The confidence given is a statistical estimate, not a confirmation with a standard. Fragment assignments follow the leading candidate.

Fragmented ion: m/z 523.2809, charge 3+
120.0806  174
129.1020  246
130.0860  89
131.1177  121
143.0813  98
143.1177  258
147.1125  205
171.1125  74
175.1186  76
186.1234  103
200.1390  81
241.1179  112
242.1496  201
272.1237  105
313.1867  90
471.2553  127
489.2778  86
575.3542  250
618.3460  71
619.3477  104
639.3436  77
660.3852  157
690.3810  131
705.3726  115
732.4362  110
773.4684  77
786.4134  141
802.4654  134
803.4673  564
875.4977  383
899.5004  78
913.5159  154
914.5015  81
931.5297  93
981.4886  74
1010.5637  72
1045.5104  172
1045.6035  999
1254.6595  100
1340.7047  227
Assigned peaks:
y1	147.11
y13	1340.70
b7	786.41
y1-H2O	129.10
y1-NH3	130.09
a2	200.14
imm F	120.08
What it could be:
1) NLTRPFGAAAIHGDK | 60%
Precursor neutral mass: 1566.821 Da

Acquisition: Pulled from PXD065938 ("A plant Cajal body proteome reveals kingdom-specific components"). Species of origin: Nicotiana benthamiana. Sample details: material: leaf nuclear fractions and isolated Cajal bodies; extract: fluorescence-activated sorted nuclei and particles, crosslink reversed; method: label-free, Orbitrap Exploris 480, top20 HCD; pooled peak list. Peptides were generated by digestion with trypsin. Fragments with a clear isotope pattern were recalculated as singly charged ions.